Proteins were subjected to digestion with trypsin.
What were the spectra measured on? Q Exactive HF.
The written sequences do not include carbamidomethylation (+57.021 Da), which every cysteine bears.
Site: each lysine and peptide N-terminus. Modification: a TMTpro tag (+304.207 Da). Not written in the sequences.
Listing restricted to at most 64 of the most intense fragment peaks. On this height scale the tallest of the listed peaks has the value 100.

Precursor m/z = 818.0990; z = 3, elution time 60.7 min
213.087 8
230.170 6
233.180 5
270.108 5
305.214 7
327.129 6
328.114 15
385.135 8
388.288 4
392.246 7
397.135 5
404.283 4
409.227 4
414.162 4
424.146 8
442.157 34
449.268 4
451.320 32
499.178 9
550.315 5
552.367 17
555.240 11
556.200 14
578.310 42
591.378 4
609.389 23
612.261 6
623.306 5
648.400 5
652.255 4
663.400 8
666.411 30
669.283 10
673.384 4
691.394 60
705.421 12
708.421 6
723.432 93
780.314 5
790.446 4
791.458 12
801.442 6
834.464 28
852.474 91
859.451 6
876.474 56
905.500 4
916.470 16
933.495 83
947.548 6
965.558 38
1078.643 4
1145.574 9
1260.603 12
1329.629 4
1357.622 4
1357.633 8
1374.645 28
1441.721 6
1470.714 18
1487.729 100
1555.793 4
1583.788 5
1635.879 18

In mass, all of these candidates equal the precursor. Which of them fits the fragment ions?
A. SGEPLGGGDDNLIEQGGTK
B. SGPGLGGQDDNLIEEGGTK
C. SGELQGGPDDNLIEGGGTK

C
Looking at matched b and y ions, we get 7 for A, 6 for B and 18 for C.

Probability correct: 99%
Fragment matches:
- 213.087: internal PD
- 270.108: internal GPD
- 305.214: whole tag
- 327.129: internal GGPD
- 328.114: internal PDD
- 385.135: internal GPDD
- 392.246: b1
- 442.157: internal PDDN
- 449.268: b2
- 451.320: y1
- 550.315: a3
- 552.367: y2
- 555.240: internal PDDNL
- 578.310: b3
- 591.378: y3-H2O
- 609.389: y3
- 648.400: y4-H2O
- 663.400: a4
- 666.411: y4
- 673.384: b4-H2O
- 691.394: b4
- 705.421: y5-H2O
- 723.432: y5
- 801.442: b5-H2O
- 834.464: y6-H2O
- 852.474: y6
- 859.451: b6-NH3
- 876.474: b6
- 905.500: a7
- 916.470: b7-NH3
- 933.495: b7
- 947.548: y7-H2O
- 965.558: y7
- 1078.643: y8
- 1145.574: b9
- 1260.603: b10
- 1357.622: b11-NH3
- 1374.645: b11
- 1470.714: b12-NH3
- 1487.729: b12
- 1583.788: b13-NH3